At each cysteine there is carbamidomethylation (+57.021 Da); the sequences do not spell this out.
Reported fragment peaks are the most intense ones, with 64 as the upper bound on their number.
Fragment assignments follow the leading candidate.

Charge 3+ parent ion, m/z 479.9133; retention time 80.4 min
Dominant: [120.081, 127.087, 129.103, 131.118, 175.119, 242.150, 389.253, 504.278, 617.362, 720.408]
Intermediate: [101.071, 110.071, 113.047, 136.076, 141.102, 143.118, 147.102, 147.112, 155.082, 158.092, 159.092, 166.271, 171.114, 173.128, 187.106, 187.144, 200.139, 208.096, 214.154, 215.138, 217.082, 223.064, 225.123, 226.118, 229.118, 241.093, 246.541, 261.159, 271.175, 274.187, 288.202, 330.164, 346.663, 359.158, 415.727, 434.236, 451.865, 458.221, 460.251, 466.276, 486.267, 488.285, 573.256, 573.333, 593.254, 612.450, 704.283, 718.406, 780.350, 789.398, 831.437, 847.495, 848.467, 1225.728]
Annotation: 120.08 F immonium | 158.09 y1-NH3 | 175.12 y1 | 187.11 a2 | 271.18 y2-NH3 | 288.20 y2 | 330.16 internal TLD | 359.16 internal DKD | 389.25 y3 | 458.22 b4 | 486.27 y4-H2O | 504.28 y4 | 573.26 b5 | 617.36 y5 | 718.41 y6
Match: VDKDDFTLDTLR
Confidence in the match: 99%
Other candidates: none found
Molecular formula: C62H100N16O23; Calculated mass: 1436.7147 Da; Mass error: +2.3 ppm; Bond coverage: 8 of 11

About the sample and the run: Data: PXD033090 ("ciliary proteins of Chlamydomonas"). The biological source of the sample is Chlamydomonas reinhardtii. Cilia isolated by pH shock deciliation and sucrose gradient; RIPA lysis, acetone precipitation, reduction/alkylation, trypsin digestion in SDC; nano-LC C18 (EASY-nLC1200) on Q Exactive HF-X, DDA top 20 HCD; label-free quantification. Conditions of this sample: strain: 21gr (CC-1690, mt+); genotype: wild type; material: cilia. Digestion protease: trypsin. Ions fragmented via HCD.